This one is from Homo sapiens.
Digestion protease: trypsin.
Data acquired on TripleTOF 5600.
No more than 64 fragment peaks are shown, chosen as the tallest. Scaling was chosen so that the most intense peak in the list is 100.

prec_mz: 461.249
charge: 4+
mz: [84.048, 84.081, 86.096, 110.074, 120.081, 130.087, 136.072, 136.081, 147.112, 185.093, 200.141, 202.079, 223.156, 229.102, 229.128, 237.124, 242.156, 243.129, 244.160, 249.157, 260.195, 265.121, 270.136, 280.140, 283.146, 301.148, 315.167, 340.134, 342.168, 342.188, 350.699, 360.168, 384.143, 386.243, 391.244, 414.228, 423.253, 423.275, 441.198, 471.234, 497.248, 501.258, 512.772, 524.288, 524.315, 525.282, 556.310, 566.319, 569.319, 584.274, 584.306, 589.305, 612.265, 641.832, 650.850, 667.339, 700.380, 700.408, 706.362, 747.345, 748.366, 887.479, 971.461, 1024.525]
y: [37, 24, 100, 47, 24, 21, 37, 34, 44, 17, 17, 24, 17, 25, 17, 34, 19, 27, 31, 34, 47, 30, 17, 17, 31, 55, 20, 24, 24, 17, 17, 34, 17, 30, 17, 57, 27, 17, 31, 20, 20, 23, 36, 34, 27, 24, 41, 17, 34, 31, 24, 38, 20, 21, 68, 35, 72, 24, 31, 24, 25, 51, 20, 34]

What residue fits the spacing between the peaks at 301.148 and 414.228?
Here the gap is 113.080, a match for leucine or isoleucine (L/I) with its residue mass of 113.084.

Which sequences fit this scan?
- VSNLQYLHSYLTYIK - 99%

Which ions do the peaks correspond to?
mz,ion
84.081,imm. K-NH3
86.096,imm. L/I
110.074,imm. H
130.087,y1-NH3
147.112,y1
260.195,y2
301.148,b3
315.167,int SNL
342.188,y8+++
414.228,b4
423.253,y3
512.772,y8++
524.288,b5-H2O
524.315,y4
569.319,y9++
641.832,y10-H2O++
650.850,y10++
706.362,y11-NH3++
887.479,y7
1024.525,b9-H2O

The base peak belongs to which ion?
m/z: 86.096 | Ion: imm. L/I | Description: the immonium ion of leucine or isoleucine

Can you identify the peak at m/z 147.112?
The ion at m/z 147.112 is y1, corresponding to the last residue (K), charge 1+.

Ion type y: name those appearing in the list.
y1, y2, y3, y4, y7, y8, y9 and y10.

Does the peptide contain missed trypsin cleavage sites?
No missed cleavages.